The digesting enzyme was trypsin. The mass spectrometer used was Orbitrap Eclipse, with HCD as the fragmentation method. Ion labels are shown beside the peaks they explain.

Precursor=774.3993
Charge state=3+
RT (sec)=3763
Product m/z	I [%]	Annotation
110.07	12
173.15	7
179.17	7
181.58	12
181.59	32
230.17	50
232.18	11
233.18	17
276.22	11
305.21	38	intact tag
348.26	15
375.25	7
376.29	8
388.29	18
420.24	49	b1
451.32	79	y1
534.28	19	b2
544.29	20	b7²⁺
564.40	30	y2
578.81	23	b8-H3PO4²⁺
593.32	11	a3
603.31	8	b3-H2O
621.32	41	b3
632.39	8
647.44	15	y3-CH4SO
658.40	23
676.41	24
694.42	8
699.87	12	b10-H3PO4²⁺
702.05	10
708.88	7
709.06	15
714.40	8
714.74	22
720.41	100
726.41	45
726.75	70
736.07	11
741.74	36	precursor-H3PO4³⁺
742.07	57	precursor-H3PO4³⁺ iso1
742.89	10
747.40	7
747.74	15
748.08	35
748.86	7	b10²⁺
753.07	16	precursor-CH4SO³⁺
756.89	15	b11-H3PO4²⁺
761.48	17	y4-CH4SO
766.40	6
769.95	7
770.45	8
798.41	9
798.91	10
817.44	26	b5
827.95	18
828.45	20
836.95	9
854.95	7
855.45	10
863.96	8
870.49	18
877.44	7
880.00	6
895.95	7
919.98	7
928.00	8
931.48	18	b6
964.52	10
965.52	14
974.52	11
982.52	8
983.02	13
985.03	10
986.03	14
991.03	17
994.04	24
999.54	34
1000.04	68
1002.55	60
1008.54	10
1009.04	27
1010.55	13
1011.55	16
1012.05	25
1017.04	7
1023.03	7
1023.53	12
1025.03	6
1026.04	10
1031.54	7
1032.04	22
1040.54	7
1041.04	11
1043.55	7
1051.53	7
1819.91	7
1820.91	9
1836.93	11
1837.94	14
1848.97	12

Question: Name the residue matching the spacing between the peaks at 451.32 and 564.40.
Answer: A gap of 113.08 fits leucine or isoleucine (L/I), residue mass 113.08.

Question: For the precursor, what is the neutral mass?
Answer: In daltons, 2320.176, from (m/z − 1.00728) × 3.

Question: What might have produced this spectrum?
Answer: (+304.21)-DNSPVNRS(+79.97)LENM(+15.99)IK(+304.21)
How sure: confident

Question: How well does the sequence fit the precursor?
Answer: +0.7 ppm, based on a calculated m/z of 774.3987.

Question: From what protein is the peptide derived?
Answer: Merozoite organizing protein (PF3D7_0917000, Q8I2Y3), residues 1594 to 1607.

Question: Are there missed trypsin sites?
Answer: Cleavage did not occur after R7; the total is 1.

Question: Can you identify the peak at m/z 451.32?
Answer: The m/z 451.32 peak is y1, meaning the last residue (K), charge 1+.